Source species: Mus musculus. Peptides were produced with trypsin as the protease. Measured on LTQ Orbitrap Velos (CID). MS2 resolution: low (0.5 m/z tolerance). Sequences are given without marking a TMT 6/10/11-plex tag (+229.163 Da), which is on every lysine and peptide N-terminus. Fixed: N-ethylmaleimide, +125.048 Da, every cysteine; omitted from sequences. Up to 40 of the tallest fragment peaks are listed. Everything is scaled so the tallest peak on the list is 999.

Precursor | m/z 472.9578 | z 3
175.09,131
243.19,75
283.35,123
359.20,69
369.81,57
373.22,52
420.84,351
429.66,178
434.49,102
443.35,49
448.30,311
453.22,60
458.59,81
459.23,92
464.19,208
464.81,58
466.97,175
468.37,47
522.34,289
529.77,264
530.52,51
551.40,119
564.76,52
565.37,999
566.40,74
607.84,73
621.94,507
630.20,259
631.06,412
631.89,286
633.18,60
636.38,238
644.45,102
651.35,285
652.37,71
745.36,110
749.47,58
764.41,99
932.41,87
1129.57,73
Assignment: VRPAIEYALR
Reliability: secure
Could also be: none found
PTMs: only the fixed ones
Chemical formula: C62[13C]4H110N17[15N]O16
Calculated mass: 1415.8452 Da
Matched intensity: 53%
Bond coverage: 7 of 9
Taxon: Mus musculus
Observed mass: 1415.852 Da
Residues the ladder does not order: V1-R2, P3-A4
Peak assignments: y1 at 175.09; b2++ at 243.19; y3 at 359.20; b6++ at 448.30; b2-NH3 at 468.37; y4 at 522.34; b7++ at 529.77; b8++ at 565.37; b9++ at 621.94; b4-NH3 at 636.38; y5 at 651.35; y5 iso1 at 652.37; b5-NH3 at 749.47; y6 at 764.41; y8 at 932.41; b8 at 1129.57